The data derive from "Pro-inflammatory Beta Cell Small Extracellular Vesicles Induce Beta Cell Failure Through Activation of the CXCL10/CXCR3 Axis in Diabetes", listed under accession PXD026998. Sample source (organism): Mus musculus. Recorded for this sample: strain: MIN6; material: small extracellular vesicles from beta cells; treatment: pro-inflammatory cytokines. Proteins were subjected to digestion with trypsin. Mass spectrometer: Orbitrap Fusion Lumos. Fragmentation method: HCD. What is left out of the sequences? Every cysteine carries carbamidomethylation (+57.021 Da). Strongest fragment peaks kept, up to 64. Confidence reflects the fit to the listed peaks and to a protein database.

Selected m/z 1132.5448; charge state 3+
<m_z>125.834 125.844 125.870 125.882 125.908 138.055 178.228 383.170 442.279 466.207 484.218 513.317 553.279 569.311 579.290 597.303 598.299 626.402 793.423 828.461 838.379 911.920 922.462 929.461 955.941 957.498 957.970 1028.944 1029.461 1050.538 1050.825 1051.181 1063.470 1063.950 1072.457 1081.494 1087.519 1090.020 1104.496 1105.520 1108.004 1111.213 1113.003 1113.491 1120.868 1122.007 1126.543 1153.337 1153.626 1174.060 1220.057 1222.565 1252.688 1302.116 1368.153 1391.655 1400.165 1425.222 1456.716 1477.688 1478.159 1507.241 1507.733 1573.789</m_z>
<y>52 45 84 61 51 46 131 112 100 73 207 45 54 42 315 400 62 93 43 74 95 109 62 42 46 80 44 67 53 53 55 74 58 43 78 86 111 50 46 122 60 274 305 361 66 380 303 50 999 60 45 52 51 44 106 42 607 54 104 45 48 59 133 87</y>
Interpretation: SGTHTLPVEQGDMQGHFSM[Oxidation]SVPVESDIAPVAR
P(correct): 99%
Mods: oxidation on M19
Calculated monoisotopic mass: 3394.5922 Da
Intensity explained: 79%
Cleavages seen: 19 of 31
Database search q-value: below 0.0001
Protein match: Alpha-2-macroglobulin (A2M, Q7SIH1)
Organism: Bos taurus
Residues whose order the peaks leave open: S1-H4, P7-V8, G11-D12, M13-Q14, S18-M19, P22-V23, S25-D26, P29-R32
Assigned peaks: 383.170 b4 | 442.279 y4 | 466.207 b5-H2O | 484.218 b5 | 513.317 y5 | 579.290 b6-H2O | 597.303 b6 | 626.402 y6 | 793.423 b8 | 828.461 y8 | 838.379 b16²⁺ | 911.920 b17²⁺ | 922.462 b9 | 929.461 y17²⁺ | 957.498 y9 | 957.970 y18²⁺ | 1028.944 b19²⁺ | 1050.538 b10 | 1063.470 b20-H2O²⁺ | 1063.950 b20-NH3²⁺ | 1072.457 b20²⁺ | 1087.519 y20²⁺ | 1111.213 prec-CH4SO³⁺ | 1113.003 b21-H2O²⁺ | 1113.491 b21-NH3²⁺ | 1122.007 b21²⁺ | 1126.543 prec-H2O³⁺ | 1153.626 y11 | 1220.057 b23²⁺ | 1222.565 b12 | 1252.688 y12 | 1302.116 y24²⁺ | 1391.655 y26-NH3²⁺ | 1400.165 y26²⁺ | 1456.716 y27²⁺ | 1477.688 b28²⁺ | 1507.241 y28²⁺ | 1507.733 y28²⁺ 13C | 1573.789 y15